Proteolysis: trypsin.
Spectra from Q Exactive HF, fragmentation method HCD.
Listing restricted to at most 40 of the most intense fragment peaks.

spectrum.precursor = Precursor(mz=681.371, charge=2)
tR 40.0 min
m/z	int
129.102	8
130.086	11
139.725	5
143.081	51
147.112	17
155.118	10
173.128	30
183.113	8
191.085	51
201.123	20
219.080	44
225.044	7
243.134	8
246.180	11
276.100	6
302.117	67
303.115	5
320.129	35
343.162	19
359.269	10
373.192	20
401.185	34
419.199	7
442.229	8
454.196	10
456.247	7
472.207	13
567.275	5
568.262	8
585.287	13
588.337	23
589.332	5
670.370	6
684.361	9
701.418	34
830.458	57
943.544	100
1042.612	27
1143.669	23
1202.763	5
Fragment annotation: y1 (147.11); y2 (246.18); y3 (359.27); y5 (588.34); y6 (701.42); y7 (830.46); y8 (943.54); y9 (1042.61); y10 (1143.67); b2 (219.08); b3 (320.13); b4 (419.20); y1-H2O (129.10); y1-NH3 (130.09); b3-H2O (302.12); b4-H2O (401.19); a2 (191.09); TV-CO internal (173.13); TV-H2O internal (183.11); TV internal (201.12); LE internal (243.13); LND internal (343.16); NDLV internal (442.23); LNDL internal (456.25); ELND internal (472.21)
Suggested sequence: SMTVLELNDLVK, firm, 99%
Matched intensity: 80%
Cleavages seen: 9 of 11
Observed mass: 1360.727 Da